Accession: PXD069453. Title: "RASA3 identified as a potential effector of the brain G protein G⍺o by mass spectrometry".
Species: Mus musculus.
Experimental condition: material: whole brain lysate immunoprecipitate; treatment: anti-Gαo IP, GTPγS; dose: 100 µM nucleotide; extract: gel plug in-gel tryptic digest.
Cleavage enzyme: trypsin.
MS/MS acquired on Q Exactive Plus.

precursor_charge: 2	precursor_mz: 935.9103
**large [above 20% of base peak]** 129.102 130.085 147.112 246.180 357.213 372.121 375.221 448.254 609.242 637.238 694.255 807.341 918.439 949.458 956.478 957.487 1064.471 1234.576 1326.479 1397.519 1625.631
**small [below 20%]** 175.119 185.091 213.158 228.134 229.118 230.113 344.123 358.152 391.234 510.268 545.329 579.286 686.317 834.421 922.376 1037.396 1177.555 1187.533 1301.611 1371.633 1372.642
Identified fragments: y2 246.180, b13 1397.519, y12 1234.576, y1 147.112, b12 1326.479, y3-H2O 357.213, y1-H2O 129.102, b15 1625.631, b6 694.255, b5 637.238, b7 807.341, a5 609.242, y3 375.221, y10 1064.471, b3 372.121, y1-NH3 130.085, y13+i 1372.642, y5 545.329, b9 1037.396, y8 834.421, b8 922.376, y11 1177.555, y13 1371.633, y13^2 686.317, int. EV 229.118, a3 344.123, int. VQ 228.134
Likeliest peptide: C[Pyro-carbamidomethyl]EVQHGIDDSSDAVEVK
Reliability: more likely than not, 70%